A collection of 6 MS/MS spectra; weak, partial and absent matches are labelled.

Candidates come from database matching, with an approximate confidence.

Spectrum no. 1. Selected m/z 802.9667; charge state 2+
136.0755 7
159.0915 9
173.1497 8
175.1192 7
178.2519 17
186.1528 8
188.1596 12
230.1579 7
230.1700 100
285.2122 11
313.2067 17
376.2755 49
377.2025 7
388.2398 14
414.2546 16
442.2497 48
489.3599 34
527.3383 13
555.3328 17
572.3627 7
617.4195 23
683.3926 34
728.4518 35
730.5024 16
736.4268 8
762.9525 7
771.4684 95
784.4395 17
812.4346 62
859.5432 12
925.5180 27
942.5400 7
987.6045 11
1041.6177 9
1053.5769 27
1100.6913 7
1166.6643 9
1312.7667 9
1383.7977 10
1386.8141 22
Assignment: not identified

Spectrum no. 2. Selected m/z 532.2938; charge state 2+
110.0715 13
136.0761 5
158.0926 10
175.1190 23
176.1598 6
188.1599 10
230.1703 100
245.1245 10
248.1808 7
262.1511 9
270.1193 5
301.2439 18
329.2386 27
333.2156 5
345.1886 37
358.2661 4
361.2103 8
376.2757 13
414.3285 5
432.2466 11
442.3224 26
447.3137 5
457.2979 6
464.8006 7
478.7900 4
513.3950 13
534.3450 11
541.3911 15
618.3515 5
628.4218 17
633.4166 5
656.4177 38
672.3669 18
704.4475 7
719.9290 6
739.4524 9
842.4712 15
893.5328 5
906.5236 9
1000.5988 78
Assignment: none found

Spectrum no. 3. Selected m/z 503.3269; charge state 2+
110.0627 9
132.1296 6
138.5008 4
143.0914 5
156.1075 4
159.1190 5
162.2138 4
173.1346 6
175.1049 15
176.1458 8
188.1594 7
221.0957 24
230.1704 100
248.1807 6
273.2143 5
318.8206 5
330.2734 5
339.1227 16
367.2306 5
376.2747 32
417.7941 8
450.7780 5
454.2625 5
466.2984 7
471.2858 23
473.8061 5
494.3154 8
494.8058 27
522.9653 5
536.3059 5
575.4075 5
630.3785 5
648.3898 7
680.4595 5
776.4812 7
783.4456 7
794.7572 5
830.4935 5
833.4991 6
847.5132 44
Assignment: no reliable match

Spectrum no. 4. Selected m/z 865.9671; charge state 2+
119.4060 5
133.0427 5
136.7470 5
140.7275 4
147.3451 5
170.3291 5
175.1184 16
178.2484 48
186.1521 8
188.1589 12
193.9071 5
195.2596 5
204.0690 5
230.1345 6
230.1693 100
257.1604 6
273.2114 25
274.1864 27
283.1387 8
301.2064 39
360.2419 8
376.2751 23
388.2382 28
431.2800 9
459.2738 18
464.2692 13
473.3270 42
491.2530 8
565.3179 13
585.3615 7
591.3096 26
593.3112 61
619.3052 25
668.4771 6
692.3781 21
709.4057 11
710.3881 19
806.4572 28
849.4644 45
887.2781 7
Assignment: [+229.1629]-ASAC[+57.0215]PGQATGQPK[+229.1629]
Match probability: 0.75
Matched peaks: 376.2751 y(1) +K[+229.1629], 473.3270 y(2) +P, 301.2064 b(1) +[+229.1629]-A, 388.2382 b(2) +S, 459.2738 b(3) +A, 619.3052 b(4) +C[+57.0215], 273.2114 a(1), 360.2419 a(2), 431.2800 a(3), 591.3096 a(4), 283.1387 internal PGQ, 133.0427 imm(C(cam)), 230.1693 cleaved tag

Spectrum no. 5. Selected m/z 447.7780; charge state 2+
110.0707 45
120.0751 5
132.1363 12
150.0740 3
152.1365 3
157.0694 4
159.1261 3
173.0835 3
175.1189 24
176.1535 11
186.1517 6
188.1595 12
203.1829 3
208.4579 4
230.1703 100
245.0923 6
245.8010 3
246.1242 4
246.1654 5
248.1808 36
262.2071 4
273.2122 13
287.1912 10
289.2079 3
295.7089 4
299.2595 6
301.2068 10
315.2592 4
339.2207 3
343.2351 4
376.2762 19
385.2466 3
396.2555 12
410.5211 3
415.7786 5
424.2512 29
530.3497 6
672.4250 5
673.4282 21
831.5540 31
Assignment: none found

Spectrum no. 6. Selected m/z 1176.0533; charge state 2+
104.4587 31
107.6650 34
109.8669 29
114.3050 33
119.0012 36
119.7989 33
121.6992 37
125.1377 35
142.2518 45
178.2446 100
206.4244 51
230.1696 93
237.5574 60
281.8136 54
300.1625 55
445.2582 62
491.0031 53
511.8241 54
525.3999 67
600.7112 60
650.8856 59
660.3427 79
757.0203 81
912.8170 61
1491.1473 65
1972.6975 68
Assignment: no confident match

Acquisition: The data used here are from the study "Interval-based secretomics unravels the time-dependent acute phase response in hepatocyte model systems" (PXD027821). The sample was sourced from Homo sapiens. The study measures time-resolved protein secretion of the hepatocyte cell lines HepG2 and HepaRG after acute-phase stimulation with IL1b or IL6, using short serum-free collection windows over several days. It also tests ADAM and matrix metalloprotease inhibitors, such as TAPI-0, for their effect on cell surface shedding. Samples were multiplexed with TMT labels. Protease used: trypsin. The instrument was Q Exactive.